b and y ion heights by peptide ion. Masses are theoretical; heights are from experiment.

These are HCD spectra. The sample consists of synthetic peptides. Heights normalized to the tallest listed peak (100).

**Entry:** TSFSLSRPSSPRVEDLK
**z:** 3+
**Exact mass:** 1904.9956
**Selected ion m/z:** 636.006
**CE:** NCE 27
(147.113 6) y1
(189.087 4) b2
(260.197 45) y2
(336.155 1) b3
(375.224 1) y3
(423.187 1) b4
(428.748 1) y7^2
(536.271 1) b5
(564.306 1) y10^2
(574.291 1) b11^2
(603.335 1) y5
(642.357 1) y11^2
(652.341 1) b12^2
(685.873 2) y12^2
(742.415 2) y13^2
(766.397 1) b14^2
(779.405 1) b7
(785.931 8) y14^2
(823.910 100) b15^2
(859.465 13) y15^2
(880.452 8) b16^2
(902.981 3) y16^2
(1127.605 1) y10
END

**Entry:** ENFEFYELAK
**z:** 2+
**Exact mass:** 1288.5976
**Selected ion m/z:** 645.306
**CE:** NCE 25
(147.113 11) y1
(218.150 17) y2
(244.093 32) b2
(331.234 14) y3
(385.708 1) y6^2
(391.161 9) b3
(450.229 1) y7^2
(460.277 22) y4
(520.204 4) b4
(523.763 15) y8^2
(580.785 2) y9^2
(623.340 66) y5
(667.272 1) b5
(770.408 100) y6
(830.336 1) b6
(899.451 58) y7
(959.378 1) b7
(1046.519 45) y8
(1072.462 1) b8
(1160.562 2) y9
END

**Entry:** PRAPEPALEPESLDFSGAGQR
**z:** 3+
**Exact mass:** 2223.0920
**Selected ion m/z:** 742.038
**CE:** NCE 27
(175.119 6) y1
(254.161 3) b2
(276.150 3) b5^2
(303.178 2) y2
(324.677 14) b6^2
(360.195 28) b7^2
(360.199 28) y3
(416.737 22) b8^2
(431.236 4) y4
(481.259 26) b9^2
(488.258 24) y5
(519.254 2) y10^2
(529.785 5) b10^2
(551.294 27) b5
(575.290 33) y6
(594.306 5) b11^2
(632.302 88) y12^2
(637.822 5) b12^2
(648.346 2) b6
(694.364 4) b13^2
(696.823 2) y13^2
(719.383 50) b7
(722.358 40) y7
(751.878 12) b14^2
(825.412 4) b15^2
(832.468 33) b8
(837.385 56) y8
(897.439 2) b17^2
(950.458 16) y18^2
(950.469 16) y9
(961.510 100) b9
(1037.501 31) y10
(1166.544 10) y11
(1187.605 4) b11
(1263.596 54) y12
(1274.638 3) b12
(1392.639 3) y13
END

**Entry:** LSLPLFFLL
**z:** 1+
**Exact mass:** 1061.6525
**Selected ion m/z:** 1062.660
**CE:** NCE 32
(201.123 17) b2
(245.186 50) y2
(314.207 18) b3
(392.254 12) y3
(411.260 90) b4
(524.344 23) b5
(539.323 22) y4
(671.413 24) b6
(749.460 100) y6
(818.481 28) b7
END

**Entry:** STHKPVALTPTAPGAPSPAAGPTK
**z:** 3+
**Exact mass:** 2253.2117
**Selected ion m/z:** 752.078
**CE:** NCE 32
(147.113 2) y1
(189.087 2) b2
(321.184 3) y7^2
(326.146 11) b3
(345.213 5) y3
(361.203 1) b7^2
(402.235 16) y4
(413.227 7) y9^2
(417.745 4) b8^2
(448.745 3) y10^2
(454.241 11) b4
(468.269 11) b9^2
(473.272 10) y5
(477.256 3) y11^2
(516.795 5) b10^2
(525.783 40) y12^2
(544.309 3) y6
(551.294 1) b5
(561.301 6) y13^2
(567.319 5) b11^2
(602.838 5) b12^2
(641.362 35) y7
(650.362 5) b6
(651.364 2) b13^2
(660.351 5) y15^2
(721.399 7) b7
(728.394 10) y8
(807.436 6) b17^2
(825.446 91) y9
(834.483 13) b8
(896.484 12) y10
(935.531 32) b9
(953.505 25) y11
(955.510 1) b21^2
(1033.573 3) y22^2
(1050.558 100) y12
(1121.595 8) y13
(1133.631 2) b11
(1204.668 15) b12
(1222.643 4) y14
(1319.695 8) y15
(1429.780 1) b15
END

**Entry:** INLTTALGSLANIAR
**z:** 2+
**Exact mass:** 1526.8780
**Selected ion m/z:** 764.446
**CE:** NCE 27
(175.119 13) y1
(228.134 43) b2
(246.156 6) y2
(341.218 14) b3
(442.266 9) b4
(473.283 12) y4
(544.320 16) y5
(594.341 4) y12^2
(614.351 18) b6
(657.404 8) y6
(727.435 14) b7
(744.436 17) y7
(801.458 100) y8
(914.542 50) y9
(985.579 37) y10
(1086.627 37) y11
(1187.674 31) y12
(1300.758 8) y13
END

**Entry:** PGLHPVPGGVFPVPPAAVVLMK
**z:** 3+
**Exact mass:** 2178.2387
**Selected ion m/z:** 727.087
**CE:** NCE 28
(147.113 4) y1
(155.081 2) b2
(268.166 1) b3
(278.153 1) y2
(405.224 4) b4
(406.724 2) b9^2
(414.754 4) y8^2
(456.259 10) b10^2
(463.281 100) y9^2
(490.306 1) y4
(529.793 18) b11^2
(561.341 7) y11^2
(578.319 20) b12^2
(601.346 8) b6
(627.853 7) b13^2
(634.875 7) y12^2
(676.380 1) b14^2
(698.398 2) b7
(812.441 9) b9
(828.501 13) y8
(911.510 40) b10
(925.554 65) y9
(1024.622 5) y10
(1058.578 37) b11
(1121.675 23) y11
(1254.699 12) b13
END

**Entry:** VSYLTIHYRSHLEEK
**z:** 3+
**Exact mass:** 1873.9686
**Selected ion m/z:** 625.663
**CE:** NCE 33
(147.113 25) y1
(187.108 28) b2
(203.103 3) y3^2
(276.155 18) y2
(350.171 4) b3
(405.198 11) y3
(518.282 13) y4
(531.272 7) y8^2
(599.802 36) y9^2
(655.341 3) y5
(656.344 25) y10^2
(706.868 91) y11^2
(742.373 7) y6
(763.410 78) y12^2
(844.941 69) y13^2
(888.457 100) y14^2
(898.474 4) y7
(1061.537 18) y8
(1198.596 22) y9
(1311.680 3) y10
(1412.728 4) y11
END

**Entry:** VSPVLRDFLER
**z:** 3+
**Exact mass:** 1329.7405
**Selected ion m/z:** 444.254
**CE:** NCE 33
(175.119 15) y1
(187.108 11) b2
(209.126 1) y3^2
(284.160 1) b3
(304.162 2) y2
(417.246 2) y3
(418.225 2) y6^2
(474.767 33) y7^2
(524.301 48) y8^2
(564.314 18) y4
(572.827 100) y9^2
(616.343 35) y10^2
(679.341 4) y5
END

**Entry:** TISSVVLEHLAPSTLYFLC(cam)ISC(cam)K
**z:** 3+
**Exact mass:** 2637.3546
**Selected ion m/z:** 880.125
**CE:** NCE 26
(147.113 4) y1
(215.139 23) b2
(307.143 7) y2
(394.175 25) y3
(483.766 6) b9^2
(507.260 7) y4
(667.290 24) y5
(744.865 34) y12^2
(780.374 27) y6
(780.383 27) y13^2
(927.443 35) y7
(1026.518 8) y17^2
(1090.506 35) y8
(1125.587 6) y19^2
(1150.647 59) b11
(1203.590 17) y9
(1212.619 100) y21^2
(1488.723 21) y12
END

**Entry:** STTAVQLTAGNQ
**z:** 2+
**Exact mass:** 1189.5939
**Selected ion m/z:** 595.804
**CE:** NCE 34
(147.076 100) y1
(189.087 13) b2
(261.119 26) y2
(290.135 7) b3
(318.141 12) y3
(361.172 27) b4
(389.178 13) y4
(460.240 13) b5
(490.226 12) y5
(588.299 4) b6
(603.310 7) y6
(701.383 4) b7
(731.368 4) y7
(802.430 2) b8
(830.437 1) y8
(873.468 1) b9
(1044.532 5) b11
END

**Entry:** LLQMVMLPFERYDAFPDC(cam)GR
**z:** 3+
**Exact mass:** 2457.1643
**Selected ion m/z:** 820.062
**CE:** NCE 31
(175.119 5) y1
(227.175 19) b2
(355.234 43) b3
(392.171 33) y3
(486.274 13) b4
(585.343 11) b5
(604.251 9) y5
(716.383 4) b6
(815.359 97) y13^2
(822.356 17) y7
(871.901 47) y14^2
(937.422 100) y15^2
(986.956 73) y16^2
(1052.476 72) y17^2
(1116.505 27) y18^2
(1173.047 5) y19^2
END

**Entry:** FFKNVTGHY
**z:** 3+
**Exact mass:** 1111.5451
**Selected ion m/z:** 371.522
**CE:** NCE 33
(182.081 25) y1
(239.108 2) y4^2
(295.144 6) b2
(319.140 100) y2
(376.162 58) y3
(409.711 17) y7^2
(423.239 4) b3
(477.209 71) y4
(483.246 7) y8^2
(537.282 27) b4
(576.278 20) y5
(690.321 42) y6
(818.416 4) y7
END